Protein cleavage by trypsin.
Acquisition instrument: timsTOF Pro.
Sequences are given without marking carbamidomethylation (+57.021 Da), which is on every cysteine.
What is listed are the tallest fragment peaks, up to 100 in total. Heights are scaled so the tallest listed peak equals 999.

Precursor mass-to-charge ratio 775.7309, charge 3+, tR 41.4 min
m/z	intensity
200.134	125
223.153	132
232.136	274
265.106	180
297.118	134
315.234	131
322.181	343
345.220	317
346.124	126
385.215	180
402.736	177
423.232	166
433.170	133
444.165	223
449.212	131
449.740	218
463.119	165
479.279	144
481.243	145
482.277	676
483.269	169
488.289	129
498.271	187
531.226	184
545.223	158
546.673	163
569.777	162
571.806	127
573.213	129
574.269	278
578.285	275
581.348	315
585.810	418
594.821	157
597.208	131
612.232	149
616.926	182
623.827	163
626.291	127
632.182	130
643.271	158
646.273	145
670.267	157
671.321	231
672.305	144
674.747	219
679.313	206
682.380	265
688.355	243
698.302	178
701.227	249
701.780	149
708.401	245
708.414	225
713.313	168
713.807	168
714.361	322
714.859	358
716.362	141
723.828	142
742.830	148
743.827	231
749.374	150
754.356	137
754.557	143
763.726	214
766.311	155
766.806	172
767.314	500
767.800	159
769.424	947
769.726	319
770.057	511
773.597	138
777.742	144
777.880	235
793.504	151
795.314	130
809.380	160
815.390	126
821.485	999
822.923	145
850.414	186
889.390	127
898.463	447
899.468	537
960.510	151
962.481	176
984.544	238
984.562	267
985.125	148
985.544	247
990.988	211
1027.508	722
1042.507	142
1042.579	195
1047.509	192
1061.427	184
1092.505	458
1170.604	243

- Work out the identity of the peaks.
  a2 = 200.134, y2 = 232.136, y3 = 345.220, int. EES = 346.124, y7++ = 385.215, b7-NH3++ = 402.736, int. GEQE = 444.165, y8++ = 449.740, b4-NH3 = 481.243, y4 = 482.277, b4 = 498.271, y10-NH3++ = 569.777, y10++ = 578.285, y5 = 581.348, b10++ = 585.810, y12++ = 671.321, y6 = 682.380, b6 = 708.414, b12++ = 714.361, b12++ 13C = 714.859, y7 = 769.424, parent-H2O+++ = 769.726, parent-NH3+++ = 770.057, y14++ = 809.380, b7 = 821.485, y8 = 898.463, b8 = 984.562, b17++ = 990.988, y9 = 1027.508, b18++ = 1047.509, b10 = 1170.604

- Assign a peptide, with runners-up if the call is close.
  NLNRPILYGEQEESTVHIGR
How sure: confident, 99%

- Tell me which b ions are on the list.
  b4, b6, b7, b8, b10, b12, b17 and b18.

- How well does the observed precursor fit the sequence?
  Referenced to the computed m/z of 775.7364, the error is -7.1 ppm.

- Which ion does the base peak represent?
  The peak at m/z 821.485 comes from b7, that is, the first 7 residues (NLNRPIL), charge 1+.